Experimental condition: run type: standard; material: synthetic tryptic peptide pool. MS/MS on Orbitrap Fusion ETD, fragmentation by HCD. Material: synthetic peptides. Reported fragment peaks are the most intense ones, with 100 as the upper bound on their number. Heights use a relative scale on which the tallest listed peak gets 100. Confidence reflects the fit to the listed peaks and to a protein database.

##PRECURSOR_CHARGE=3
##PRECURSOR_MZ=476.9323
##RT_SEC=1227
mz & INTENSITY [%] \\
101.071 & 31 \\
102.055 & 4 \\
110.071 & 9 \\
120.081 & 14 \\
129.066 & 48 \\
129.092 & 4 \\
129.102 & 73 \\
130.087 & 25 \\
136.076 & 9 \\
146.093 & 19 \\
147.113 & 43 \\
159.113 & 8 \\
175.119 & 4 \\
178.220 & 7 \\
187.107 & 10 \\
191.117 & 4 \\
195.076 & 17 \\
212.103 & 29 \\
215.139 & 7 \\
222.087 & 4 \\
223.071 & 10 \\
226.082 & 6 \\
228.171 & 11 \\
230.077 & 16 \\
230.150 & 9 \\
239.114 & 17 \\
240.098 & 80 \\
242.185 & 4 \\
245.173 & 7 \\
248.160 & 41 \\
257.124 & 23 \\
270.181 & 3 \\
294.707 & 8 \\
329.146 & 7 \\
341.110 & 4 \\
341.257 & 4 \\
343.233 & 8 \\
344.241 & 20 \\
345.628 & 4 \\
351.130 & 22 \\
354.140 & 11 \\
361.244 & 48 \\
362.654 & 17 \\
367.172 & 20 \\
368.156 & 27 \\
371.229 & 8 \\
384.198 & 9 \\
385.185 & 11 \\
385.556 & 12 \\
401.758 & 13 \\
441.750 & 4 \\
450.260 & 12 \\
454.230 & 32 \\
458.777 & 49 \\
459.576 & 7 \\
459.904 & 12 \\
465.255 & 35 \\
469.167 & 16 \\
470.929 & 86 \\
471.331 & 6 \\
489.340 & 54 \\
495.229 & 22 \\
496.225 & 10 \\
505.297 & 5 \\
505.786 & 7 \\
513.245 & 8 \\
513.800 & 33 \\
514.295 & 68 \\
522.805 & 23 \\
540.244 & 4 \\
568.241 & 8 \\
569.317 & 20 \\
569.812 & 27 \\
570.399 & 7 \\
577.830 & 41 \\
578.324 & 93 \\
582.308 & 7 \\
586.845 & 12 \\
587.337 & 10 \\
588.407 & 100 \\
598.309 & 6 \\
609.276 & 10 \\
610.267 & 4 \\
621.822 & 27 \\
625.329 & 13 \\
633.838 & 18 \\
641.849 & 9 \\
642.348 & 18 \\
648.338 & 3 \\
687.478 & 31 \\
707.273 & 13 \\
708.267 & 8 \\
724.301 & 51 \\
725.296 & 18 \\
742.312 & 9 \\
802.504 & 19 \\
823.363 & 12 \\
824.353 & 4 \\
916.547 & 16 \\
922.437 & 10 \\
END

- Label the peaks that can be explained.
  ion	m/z
y1	147.113
y2	248.160
y3	361.244
y4	489.340
y4²⁺	245.173
y5	588.407
y5²⁺	294.707
y6	687.478
y6²⁺	344.241
y7	802.504
y7²⁺	401.758
y8	916.547
y8²⁺	458.777
y9²⁺	522.805
b2	257.124
b3	385.185
b4	513.245
b6	742.312
y1-H2O	129.102
y1-NH3	130.087
y2-H2O	230.150
y3-H2O	343.233
y4-H2O	471.331
y5-H2O	570.399
y8-NH3²⁺	450.260
y9-H2O²⁺	513.800
y9-NH3²⁺	514.295
y10-H2O²⁺	577.830
y10-NH3²⁺	578.324
y11-NH3²⁺	642.348
b2-H2O	239.114
b2-NH3	240.098
b3-H2O	367.172
b3-NH3	368.156
b4-H2O	495.229
b5-H2O	609.276
b6-H2O	724.301
b7-H2O	823.363
b7-NH3	824.353
b8-H2O	922.437
b10-H2O²⁺	582.308
a1	101.071
p-H2O³⁺	470.929
int LT	215.139
int VK	228.171
int ND	230.077
int KL	242.185
int NDV	329.146
int VKL	341.257
b4-H2O+i	496.225
b6-H2O+i	725.296

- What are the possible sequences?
  QQQQNDVVKLTK
Match confidence: 99%